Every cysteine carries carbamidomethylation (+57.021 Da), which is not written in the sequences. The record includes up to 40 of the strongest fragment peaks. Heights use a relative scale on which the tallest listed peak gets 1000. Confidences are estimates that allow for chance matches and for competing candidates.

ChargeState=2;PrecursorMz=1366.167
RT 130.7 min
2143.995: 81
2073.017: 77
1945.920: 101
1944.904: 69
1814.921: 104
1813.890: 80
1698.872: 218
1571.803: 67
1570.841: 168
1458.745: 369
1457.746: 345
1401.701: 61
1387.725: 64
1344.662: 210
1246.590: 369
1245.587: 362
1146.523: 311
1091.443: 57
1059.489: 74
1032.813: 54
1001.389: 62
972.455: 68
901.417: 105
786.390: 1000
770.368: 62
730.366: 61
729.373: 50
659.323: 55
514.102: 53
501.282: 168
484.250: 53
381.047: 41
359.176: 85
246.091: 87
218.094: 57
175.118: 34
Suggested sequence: NMITGAAQMDGAILVVSSADGPMPQTR - 0.99
Formula: C113H191N33O39S3
Bonds covered: 17 of 26
Source protein: Elongation factor Tu (tuf, Q6MJ00)
Location: 91-117
Taxon: Bdellovibrio bacteriovorus
Measured neutral mass: 2730.319 Da
Order not shown by the fragments: N1-M2, T4-A7, Q8-M9, G11-A12, P22-M23, P24-T26
Explained peaks: 175.12: y(1); 218.09: a(2); 246.09: b(2); 359.18: b(3); 484.25: y(4)-17; 501.28: y(4); 659.32: b(7); 729.37: y(6); 786.39: y(7); 901.42: y(8); 972.46: y(9); 1059.49: y(10); 1146.52: y(11); 1245.59: y(12); 1246.59: y(12) isotope; 1344.66: y(13); 1457.75: y(14); 1458.75: y(14) isotope; 1570.84: y(15); 1698.87: y(17); 1813.89: y(18); 1945.92: b(20); 2073.02: y(20)

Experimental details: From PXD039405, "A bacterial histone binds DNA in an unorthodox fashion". Sample conditions: organism: Bdellovibrio bacteriovorus; material: cells; extract: whole cell extract; method: Q Exactive, HCD, 120 min gradient. Digestion: trypsin. Fragmentation technique: HCD.